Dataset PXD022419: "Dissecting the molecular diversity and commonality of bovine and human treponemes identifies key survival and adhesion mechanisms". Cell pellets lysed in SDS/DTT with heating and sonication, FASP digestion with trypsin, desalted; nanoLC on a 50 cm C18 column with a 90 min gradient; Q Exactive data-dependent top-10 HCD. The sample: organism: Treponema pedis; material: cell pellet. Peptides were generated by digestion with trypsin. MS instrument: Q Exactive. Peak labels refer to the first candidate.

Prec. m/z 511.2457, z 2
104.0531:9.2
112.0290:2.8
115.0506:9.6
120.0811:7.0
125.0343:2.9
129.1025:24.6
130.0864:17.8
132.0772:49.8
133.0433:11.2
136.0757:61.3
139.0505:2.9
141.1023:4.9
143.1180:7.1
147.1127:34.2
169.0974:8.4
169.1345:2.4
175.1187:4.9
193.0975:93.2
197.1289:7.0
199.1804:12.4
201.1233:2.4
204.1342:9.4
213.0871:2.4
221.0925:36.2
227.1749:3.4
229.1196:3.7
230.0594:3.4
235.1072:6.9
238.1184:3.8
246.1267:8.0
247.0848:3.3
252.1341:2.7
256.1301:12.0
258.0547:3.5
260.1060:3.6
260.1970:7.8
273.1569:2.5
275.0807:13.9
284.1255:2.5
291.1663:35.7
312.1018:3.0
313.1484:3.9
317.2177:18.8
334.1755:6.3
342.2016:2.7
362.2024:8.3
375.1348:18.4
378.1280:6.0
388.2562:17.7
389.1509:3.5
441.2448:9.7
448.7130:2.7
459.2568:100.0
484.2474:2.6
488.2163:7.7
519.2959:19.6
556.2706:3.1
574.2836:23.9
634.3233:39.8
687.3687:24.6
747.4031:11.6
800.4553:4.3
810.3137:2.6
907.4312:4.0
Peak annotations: y1 147.1127 | y2 260.1970 | y3 317.2177 | y4 388.2562 | y5 519.2959 | y6 634.3233 | y7 747.4031 | y8 907.4312 | b2 275.0807 | y1-H2O 129.1025 | y1-NH3 130.0864 | b2-NH3 258.0547 | a2 247.0848 | internal MAG 260.1060 | internal DMAG 375.1348 | internal C[Carbamidomethyl]LD 389.1509 | Imm-M 104.0531 | Imm-C(cam) 133.0433
Match: NC[Carbamidomethyl]LDMAGIK
Certainty: high
Lower-ranked matches: none found
Modified residues: carbamidomethylation on C2 | Monoisotopic mass: 1020.4732 Da | Intensity explained: 30% | Bond coverage: 8 of 8 | Neutral mass: 1020.477 Da | Order taken from the database: none
Apparently also in the isolation window: GYIIDPASGK, charge 2, m/z 510.77; its peaks: y2 204.1342 | b2 221.0925 | y3 291.1663 | b3 334.1755 | y4 362.2024 | y5 459.2568 | y6 574.2836 | y7 687.3687 | y8 800.4553